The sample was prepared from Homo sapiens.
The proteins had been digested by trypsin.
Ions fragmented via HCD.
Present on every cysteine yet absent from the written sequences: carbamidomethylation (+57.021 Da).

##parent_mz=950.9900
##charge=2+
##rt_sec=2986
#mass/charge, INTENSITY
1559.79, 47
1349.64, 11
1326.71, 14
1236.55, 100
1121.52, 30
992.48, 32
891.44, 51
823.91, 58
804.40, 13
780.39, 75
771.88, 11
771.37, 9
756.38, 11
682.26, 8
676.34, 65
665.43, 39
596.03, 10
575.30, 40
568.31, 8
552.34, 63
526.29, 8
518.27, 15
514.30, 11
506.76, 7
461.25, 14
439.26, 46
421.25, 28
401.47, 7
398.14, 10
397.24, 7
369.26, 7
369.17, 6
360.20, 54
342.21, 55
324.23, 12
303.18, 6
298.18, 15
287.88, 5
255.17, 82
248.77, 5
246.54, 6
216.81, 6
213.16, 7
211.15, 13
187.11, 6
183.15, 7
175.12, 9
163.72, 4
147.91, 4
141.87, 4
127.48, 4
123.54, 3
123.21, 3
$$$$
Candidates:
* [Acetyl]-IVSPLIDETSQTGGTGQR (very strong, 99%)
Chemical formula: C79H133N23O31
Theoretical neutral mass: 1899.9538 Da
Organism: Homo sapiens
Measured neutral mass: 1899.965 Da
Residues whose order the peaks leave open: I1-V2
Peak identities: 1236.55 y12; 255.17 b2; 780.39 y15 2+; 676.34 y7; 552.34 b5; 823.91 y16 2+; 342.21 b3; 360.20 y3; 891.44 y9; 1559.79 y15; 439.26 b4; 575.30 y6; 665.43 b6; 992.48 y10; 1121.52 y11; 421.25 b4-H2O; 298.18 internal SPL; 518.27 y5; 461.25 y4; 1326.71 b12; 211.15 internal PL; 804.40 y8; 324.23 internal PLI; 1349.64 y13; 771.88 y15-NH3 2+; 771.37 y15-H2O 2+; 175.12 y1; 183.15 internal PL-CO; 303.18 y2; 187.11 internal VS